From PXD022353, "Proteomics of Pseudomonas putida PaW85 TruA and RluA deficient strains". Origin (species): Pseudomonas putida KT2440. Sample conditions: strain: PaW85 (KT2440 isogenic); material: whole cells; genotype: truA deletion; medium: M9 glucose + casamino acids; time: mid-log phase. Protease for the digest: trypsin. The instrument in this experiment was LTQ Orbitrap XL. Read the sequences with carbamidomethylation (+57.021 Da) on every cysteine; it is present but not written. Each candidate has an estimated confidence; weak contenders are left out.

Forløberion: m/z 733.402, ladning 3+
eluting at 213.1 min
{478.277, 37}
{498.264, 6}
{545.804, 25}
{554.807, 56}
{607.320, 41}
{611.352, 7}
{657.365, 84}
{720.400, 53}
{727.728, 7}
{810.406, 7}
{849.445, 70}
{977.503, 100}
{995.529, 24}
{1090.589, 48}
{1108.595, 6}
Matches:
- LDGPVRGN[+0.9840]GKIIQELEGVFR (prob. 80%)
- anything else (prob. 20%)
What each peak is:
977.503	y8
657.365	y18+++
849.445	y7
554.807	b11++
720.400	y6
1090.589	y9
607.320	y5
478.277	y4
545.804	y9++
995.529	b10
611.352	b12++
727.728	precursor-NH3+++
810.406	b8
498.264	b10++
1108.595	b11